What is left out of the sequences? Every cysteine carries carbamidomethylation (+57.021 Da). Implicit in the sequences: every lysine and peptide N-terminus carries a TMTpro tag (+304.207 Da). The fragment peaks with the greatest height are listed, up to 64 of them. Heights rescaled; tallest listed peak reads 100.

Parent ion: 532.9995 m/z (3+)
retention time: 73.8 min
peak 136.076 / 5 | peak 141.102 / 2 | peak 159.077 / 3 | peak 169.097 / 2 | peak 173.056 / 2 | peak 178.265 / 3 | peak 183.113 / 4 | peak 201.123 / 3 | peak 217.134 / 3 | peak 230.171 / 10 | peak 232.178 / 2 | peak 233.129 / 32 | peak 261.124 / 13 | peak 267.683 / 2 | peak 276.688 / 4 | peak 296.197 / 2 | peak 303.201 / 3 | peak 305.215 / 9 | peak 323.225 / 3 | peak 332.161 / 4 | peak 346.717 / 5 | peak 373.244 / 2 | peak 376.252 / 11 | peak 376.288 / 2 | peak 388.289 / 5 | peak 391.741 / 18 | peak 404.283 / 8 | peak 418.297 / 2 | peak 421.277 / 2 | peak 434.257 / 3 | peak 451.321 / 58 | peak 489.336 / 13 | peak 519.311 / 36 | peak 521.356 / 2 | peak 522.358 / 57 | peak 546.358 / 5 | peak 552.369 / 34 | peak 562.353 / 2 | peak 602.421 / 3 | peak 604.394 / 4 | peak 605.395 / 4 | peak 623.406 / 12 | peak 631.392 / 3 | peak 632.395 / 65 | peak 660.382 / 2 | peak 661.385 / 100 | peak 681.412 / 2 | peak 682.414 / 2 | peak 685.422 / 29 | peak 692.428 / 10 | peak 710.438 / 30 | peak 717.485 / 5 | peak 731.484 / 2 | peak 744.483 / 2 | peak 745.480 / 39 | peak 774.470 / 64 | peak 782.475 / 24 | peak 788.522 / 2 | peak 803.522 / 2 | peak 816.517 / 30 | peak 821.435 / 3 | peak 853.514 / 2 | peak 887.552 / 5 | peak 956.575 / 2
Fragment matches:
mz,ion
451.321,y1 +K
552.369,y2 +T
276.688,y2++
623.406,y3 +A
710.438,y4 +S
376.252,b1 +A
489.336,b2 +L
546.358,b3 +G
661.385,b4 +D
774.470,b5 +L
887.552,b6 +I
267.683,y2-H2O++
605.395,y3-H2O
303.201,y3-H2O++
692.428,y4-H2O
346.717,y4-H2O++
956.575,b7-H2O
159.077,int. SA
173.056,int. GD
183.113,int. IS-H2O
201.123,int. IS
305.215,whole tag
Shortlist:
* ALGDLISATK - confident
Mods: only the fixed ones; Elemental formula: C59[13C]14H127N13[15N]4O21; Mass error: +1.4 ppm; Bond coverage: 9 of 9; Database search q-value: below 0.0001; Organism: Mus musculus; Measured neutral mass: 1595.977 Da; Residues whose order the peaks leave open: none

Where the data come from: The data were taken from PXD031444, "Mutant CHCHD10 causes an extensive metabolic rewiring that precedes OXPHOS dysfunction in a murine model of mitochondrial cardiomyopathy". Biological source: Mus musculus. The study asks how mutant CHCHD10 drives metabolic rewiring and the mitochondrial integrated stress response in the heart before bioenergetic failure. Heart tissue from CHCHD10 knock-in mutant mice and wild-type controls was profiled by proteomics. The sample: material: heart. Peptides were produced with trypsin as the protease. The measurements used Orbitrap Fusion Lumos as the mass spectrometer and HCD for fragmentation.